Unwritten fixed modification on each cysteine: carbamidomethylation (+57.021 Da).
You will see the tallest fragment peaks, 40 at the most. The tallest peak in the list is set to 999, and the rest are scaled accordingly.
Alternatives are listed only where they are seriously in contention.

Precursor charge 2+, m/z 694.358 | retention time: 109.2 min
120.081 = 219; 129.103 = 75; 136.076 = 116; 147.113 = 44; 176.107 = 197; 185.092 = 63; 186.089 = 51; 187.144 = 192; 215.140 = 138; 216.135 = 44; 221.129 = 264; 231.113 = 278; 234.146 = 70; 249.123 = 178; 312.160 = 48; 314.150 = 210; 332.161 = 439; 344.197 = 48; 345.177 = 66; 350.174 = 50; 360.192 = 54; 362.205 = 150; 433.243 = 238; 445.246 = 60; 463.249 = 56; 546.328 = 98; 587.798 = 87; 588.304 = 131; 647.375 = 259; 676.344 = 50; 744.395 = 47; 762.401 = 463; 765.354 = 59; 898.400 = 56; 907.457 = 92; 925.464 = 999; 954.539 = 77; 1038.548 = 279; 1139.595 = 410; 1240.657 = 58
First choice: FTTLYDTLAQSK
How sure: almost certain, 99%
Also possible: none close
Mods: none | Molecular formula: C63H98N14O21 | Theoretical neutral mass: 1386.7031 Da | Backbone bonds with an ion: 11 of 11 | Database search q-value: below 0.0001 | Organism: Caenorhabditis elegans
Peak labels:
120.081 = 219 imm(F); 129.103 = 75 y1-H2O; 136.076 = 116 imm(Y); 147.113 = 44 y1; 176.107 = 197 none; 185.092 = 63 none; 186.089 = 51 none; 187.144 = 192 internal TL-CO; 215.140 = 138 internal TL; 216.135 = 44 y2-H2O; 221.129 = 264 a2; 231.113 = 278 b2-H2O; 234.146 = 70 y2; 249.123 = 178 b2; 312.160 = 48 none; 314.150 = 210 none; 332.161 = 439 b3-H2O; 344.197 = 48 y3-H2O; 345.177 = 66 y3-NH3; 350.174 = 50 b3; 360.192 = 54 none; 362.205 = 150 y3; 433.243 = 238 y4; 445.246 = 60 b4-H2O; 463.249 = 56 b4; 546.328 = 98 y5; 587.798 = 87 none; 588.304 = 131 none; 647.375 = 259 y6; 676.344 = 50 none; 744.395 = 47 y7-H2O; 762.401 = 463 y7; 765.354 = 59 none; 898.400 = 56 none; 907.457 = 92 y8-H2O; 925.464 = 999 y8; 954.539 = 77 none; 1038.548 = 279 y9; 1139.595 = 410 y10; 1240.657 = 58 y11

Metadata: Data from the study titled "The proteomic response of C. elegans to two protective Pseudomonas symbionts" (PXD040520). Organism: Caenorhabditis elegans. Recorded for this sample: material: whole body; genotype: wild type; treatment: Escherichia coli OP50 (control); time: 12 h post L4 (young adult); medium: peptone-free medium plates. The proteins underwent trypsin digestion. Instrument: Orbitrap Fusion Lumos; fragmentation: HCD.